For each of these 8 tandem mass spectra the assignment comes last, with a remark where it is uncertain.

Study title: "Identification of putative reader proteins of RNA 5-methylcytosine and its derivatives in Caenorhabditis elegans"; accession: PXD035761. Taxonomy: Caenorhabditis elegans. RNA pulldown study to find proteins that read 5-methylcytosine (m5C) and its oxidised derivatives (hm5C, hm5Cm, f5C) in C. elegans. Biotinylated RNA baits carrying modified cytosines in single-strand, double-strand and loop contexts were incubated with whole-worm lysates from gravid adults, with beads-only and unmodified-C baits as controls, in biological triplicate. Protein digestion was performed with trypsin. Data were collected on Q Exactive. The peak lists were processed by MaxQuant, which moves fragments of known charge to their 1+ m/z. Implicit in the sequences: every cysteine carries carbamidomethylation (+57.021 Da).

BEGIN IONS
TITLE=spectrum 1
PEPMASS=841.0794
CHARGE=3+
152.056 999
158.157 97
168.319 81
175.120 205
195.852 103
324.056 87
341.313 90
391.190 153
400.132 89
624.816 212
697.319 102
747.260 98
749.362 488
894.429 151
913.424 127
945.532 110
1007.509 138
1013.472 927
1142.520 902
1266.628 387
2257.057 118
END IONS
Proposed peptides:
#1 VSIGIHGDDITSAIETYNLMSER [fairly confident]
Ions assigned: 175.120 (y1); 391.190 (y3); 624.816 (b13-18^2); 749.362 (y6); 894.429 (b9); 1007.509 (b10); 1013.472 (y8); 1142.520 (y9); 1266.628 (b13)

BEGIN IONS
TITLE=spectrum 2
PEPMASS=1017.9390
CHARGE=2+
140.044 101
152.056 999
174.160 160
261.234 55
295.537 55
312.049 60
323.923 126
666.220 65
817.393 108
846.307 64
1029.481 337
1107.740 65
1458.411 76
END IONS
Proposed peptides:
#1 EWTSGPCSTPDGDIIDER [tentative]
Ions assigned: 817.393 (y7); 1029.481 (y9)

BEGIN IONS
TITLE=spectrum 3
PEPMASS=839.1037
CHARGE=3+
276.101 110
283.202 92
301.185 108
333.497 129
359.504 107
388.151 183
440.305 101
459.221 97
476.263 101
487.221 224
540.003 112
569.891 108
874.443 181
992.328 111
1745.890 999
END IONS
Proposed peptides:
#1 [-17.0265]-QFEVIAVPTSVAEASGIHGDHLVR [tentative]
Ions assigned: 388.151 (b3); 459.221 (a4); 487.221 (b4); 1745.890 (y17)

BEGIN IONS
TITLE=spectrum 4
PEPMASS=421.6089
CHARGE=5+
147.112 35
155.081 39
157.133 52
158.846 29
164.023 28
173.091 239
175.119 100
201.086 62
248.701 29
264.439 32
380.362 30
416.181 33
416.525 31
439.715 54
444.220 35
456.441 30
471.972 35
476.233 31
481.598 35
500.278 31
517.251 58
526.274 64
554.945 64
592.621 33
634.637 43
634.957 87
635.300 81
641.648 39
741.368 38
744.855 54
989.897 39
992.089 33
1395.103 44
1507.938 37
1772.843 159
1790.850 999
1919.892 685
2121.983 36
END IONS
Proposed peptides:
#1 LAEELRQEQEHSQHVDR [fairly confident]
Ions assigned: 157.133 (a2); 173.091 (AE-28 internal); 175.119 (y1); 201.086 (AE internal); 439.715 (y7^2); 526.274 (y4); 741.368 (y6); 1772.843 (y14-18); 1790.850 (y14); 1919.892 (y15)

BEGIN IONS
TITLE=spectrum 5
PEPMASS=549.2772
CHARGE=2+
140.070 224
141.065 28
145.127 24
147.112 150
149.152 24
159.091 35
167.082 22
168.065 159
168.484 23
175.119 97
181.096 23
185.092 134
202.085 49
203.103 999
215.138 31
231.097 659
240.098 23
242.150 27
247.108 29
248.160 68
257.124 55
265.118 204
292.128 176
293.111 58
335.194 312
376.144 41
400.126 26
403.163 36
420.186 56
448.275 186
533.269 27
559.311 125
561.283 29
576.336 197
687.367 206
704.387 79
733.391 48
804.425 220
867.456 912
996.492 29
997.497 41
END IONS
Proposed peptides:
#1 TEYQQLSTK [confident]
Ions assigned: 147.112 (y1); 203.103 (a2); 231.097 (b2); 242.150 (QL internal); 248.160 (y2); 257.124 (QQ internal); 265.118 (EY-28 internal); 292.128 (YQ internal); 293.111 (EY internal); 335.194 (y3); 376.144 (b3-18); 420.186 (YQQ internal); 448.275 (y4); 533.269 (YQQL internal); 559.311 (y5-17); 576.336 (y5); 687.367 (y6-17); 704.387 (y6); 867.456 (y7); 996.492 (y8)

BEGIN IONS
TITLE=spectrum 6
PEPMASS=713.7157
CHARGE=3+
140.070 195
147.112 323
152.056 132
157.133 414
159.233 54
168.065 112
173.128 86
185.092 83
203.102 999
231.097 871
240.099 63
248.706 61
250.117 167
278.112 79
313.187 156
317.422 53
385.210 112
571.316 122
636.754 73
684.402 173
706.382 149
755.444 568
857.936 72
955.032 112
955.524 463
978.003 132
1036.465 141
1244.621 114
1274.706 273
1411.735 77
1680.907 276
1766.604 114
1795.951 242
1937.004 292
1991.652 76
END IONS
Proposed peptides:
#1 TELDGVIHGLGNETQTLTIK [fairly confident]
Ions assigned: 147.112 (y1); 203.102 (a2); 231.097 (b2); 385.210 (LDGV internal); 706.382 (y13^2); 955.032 (y18^2); 1274.706 (y12); 1411.735 (y13); 1680.907 (y16); 1795.951 (y17)

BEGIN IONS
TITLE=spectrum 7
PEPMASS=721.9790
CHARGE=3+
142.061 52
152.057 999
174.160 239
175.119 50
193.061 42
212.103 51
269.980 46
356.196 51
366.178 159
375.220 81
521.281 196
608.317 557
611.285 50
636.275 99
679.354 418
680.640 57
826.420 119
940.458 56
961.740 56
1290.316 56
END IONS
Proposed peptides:
#1 FNDGTQDETSENFASGAAFR [fairly confident]
Ions assigned: 175.119 (y1); 521.281 (y5); 608.317 (y6); 679.354 (y7); 826.420 (y8); 940.458 (y9)

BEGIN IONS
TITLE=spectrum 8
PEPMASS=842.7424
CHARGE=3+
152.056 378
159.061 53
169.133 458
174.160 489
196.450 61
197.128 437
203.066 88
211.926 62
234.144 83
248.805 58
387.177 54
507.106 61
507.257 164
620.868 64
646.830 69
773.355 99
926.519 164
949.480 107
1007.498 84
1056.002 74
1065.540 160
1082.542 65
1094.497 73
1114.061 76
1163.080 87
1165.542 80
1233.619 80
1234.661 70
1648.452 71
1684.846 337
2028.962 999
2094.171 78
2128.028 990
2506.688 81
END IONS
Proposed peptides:
#1 SDPVVSYRETVQSESNQICLSK [fairly confident]
Ions assigned: 169.133 (PV-28 internal); 197.128 (PV internal); 203.066 (b2); 234.144 (y2); 507.257 (y4); 949.480 (y8); 1056.002 (y18-17^2); 1114.061 (y19^2); 1165.542 (y10); 1233.619 (b11); 2028.962 (y17); 2128.028 (y18)